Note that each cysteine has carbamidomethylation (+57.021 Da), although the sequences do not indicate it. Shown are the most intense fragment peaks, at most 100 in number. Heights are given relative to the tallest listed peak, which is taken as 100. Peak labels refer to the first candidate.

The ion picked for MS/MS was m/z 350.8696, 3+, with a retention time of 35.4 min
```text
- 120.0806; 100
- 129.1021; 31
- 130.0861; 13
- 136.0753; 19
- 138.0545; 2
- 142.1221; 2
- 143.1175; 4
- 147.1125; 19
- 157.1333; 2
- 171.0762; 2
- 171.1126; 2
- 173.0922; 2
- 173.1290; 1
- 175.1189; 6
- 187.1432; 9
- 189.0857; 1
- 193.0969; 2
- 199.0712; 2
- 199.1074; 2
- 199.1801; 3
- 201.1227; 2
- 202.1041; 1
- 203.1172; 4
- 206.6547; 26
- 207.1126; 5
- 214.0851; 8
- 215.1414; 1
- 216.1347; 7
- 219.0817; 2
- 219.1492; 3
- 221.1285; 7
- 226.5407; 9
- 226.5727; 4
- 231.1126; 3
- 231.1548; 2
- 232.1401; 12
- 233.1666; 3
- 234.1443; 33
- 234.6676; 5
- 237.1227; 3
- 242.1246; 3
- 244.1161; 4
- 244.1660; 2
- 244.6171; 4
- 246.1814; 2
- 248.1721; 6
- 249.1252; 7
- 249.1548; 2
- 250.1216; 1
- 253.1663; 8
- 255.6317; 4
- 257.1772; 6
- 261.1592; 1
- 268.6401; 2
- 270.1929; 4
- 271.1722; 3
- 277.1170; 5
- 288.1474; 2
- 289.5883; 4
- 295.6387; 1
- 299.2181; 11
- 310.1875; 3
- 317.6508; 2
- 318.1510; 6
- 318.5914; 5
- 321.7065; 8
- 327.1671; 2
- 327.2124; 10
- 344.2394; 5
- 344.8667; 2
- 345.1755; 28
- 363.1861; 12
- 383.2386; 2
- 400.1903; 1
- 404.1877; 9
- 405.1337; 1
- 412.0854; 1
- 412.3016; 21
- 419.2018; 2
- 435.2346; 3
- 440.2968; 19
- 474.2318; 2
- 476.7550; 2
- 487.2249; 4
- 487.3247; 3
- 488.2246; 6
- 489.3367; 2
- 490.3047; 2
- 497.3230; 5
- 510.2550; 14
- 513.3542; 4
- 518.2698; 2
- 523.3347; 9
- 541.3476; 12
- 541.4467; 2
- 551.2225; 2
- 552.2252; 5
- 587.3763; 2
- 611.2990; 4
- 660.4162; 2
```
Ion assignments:
| m/z | ion |
|---|---|
| 120.0806 | F immonium |
| 234.1443 | y2+ |
| 129.1021 | y1-H2O+ |
| 345.1755 | y3-H2O+ |
| 412.3016 | a4+ |
| 440.2968 | b4+ |
| 147.1125 | y1+ |
| 510.2550 | y4+ |
| 130.0861 | y1-NH3+ |
| 541.3476 | b5+ |
| 363.1861 | y3+ |
| 299.2181 | a3+ |
| 327.2124 | b3+ |
| 523.3347 | b5-H2O+ |
| 253.1663 | b2-NH3+ |
| 216.1347 | y2-H2O+ |
| 221.1285 | int. TF-CO |
| 249.1252 | int. TF |
| 277.1170 | int. FE |
| 143.1175 | int. GL-CO |
| 611.2990 | y5+ |
| 270.1929 | b2+ |
| 255.6317 | y4++ |
| 310.1875 | b3-NH3+ |
| 231.1126 | int. TF-H2O |
| 271.1722 | b5++ |
| 344.8667 | precursor-H2O+++ |
| 173.0922 | y3-H2O++ |
| 171.1126 | int. GL |
Matches:
1. LRGLTFESK	confident, 99%
PTMs: none
Elemental formula: C47H79N13O14
Theoretical neutral mass: 1049.5869 Da
Explained intensity: 59%
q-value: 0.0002
Organism: Fervidobacterium changbaicum
Neutral mass: 1049.587 Da
Order not fixed by the main ion series: L1-R2

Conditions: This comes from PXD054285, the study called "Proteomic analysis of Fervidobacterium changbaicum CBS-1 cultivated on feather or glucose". Origin (species): Fervidobacterium changbaicum. Sample details: strain: CBS-1; genome: CP026721. Proteins were cut into peptides with trypsin. Instrument for these spectra: Orbitrap Exploris 480.